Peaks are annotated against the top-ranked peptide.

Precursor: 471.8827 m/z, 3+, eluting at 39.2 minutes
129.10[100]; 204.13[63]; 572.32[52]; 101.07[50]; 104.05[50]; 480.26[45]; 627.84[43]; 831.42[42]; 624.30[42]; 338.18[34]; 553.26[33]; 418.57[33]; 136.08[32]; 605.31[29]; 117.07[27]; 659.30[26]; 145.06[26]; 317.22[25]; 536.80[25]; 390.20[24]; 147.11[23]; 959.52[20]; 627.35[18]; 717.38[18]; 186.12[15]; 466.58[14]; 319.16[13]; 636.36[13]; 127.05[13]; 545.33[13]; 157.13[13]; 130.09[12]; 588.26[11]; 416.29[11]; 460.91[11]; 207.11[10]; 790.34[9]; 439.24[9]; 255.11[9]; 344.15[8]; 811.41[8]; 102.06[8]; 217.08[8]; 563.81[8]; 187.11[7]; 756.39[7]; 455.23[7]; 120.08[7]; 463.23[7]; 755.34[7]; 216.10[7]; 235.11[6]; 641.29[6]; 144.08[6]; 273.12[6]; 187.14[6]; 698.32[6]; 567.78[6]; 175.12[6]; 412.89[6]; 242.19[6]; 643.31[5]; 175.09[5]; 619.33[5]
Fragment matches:
- y1 +K, 147.11
- y2 +G, 204.13
- y3 +D, 319.16
- y4 +A, 390.20
- y5 +Y, 553.26
- y6 +A, 624.30
- y7 +M, 755.34
- b2 +GK, 186.12
- b6, 588.26
- b7 +A, 659.30
- b8 +M, 790.34
- y1-H2O, 129.10
- y1-NH3, 130.09
- y2-NH3, 187.11
- b7-H2O, 641.29
- immonium E, 102.06
- immonium M, 104.05
- immonium Y, 136.08
Suggested sequence: GKSEADAMAYADGK
Estimated probability: 99%
Theoretical neutral mass: 1412.6242 Da; Precursor error: +1.5 ppm; Share of listed intensity explained: 40%; Cleavages seen: 9 of 13; Measured neutral mass: 1412.626 Da; Order not fixed by the main ion series: G1-K2, S3-D6

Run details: The digest was prepared with trypsin. These are HCD spectra acquired on Orbitrap Exploris 480.